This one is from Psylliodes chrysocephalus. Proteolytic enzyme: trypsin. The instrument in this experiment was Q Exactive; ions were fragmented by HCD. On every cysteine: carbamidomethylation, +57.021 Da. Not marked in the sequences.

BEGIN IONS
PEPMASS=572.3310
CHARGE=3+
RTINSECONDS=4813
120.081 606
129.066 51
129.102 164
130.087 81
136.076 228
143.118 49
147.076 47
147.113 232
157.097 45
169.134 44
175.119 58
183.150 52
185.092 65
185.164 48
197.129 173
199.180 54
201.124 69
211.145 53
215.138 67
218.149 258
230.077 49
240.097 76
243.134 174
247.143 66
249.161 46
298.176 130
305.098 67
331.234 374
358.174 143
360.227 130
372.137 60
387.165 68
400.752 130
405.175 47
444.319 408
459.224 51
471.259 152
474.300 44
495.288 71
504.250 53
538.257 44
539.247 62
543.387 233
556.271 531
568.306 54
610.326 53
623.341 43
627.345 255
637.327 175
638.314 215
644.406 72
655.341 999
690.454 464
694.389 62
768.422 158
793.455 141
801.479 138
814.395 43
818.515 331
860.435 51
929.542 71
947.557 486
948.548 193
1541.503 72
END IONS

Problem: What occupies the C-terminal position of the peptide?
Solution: K, that is, lysine.

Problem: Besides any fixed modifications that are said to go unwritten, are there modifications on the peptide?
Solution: No, nothing to report.

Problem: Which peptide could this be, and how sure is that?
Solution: SPLSGNVLEQFVLLAK [99%]

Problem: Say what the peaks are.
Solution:
m/z 120.08: immonium F
m/z 129.10: y1-H2O
m/z 130.09: y1-NH3
m/z 147.11: y1
m/z 157.10: a2
m/z 183.15: int PL-CO
m/z 185.09: b2
m/z 201.12: y2-NH3
m/z 211.15: int PL
m/z 215.14: int LE-CO
m/z 218.15: y2
m/z 243.13: int LE
m/z 247.14: int FV
m/z 298.18: b3
m/z 331.23: y3
m/z 358.17: int SGNV
m/z 360.23: int FVL
m/z 387.17: int EQF-H2O
m/z 405.18: int EQF
m/z 444.32: y4
m/z 538.26: b6-H2O
m/z 539.25: b6-NH3
m/z 543.39: y5
m/z 556.27: b6
m/z 568.31: int PLSGNV
m/z 627.35: a7
m/z 637.33: b7-H2O
m/z 638.31: b7-NH3
m/z 655.34: b7
m/z 690.45: y6
m/z 768.42: b8
m/z 801.48: y7-NH3
m/z 818.52: y7
m/z 929.54: y8-H2O
m/z 947.56: y8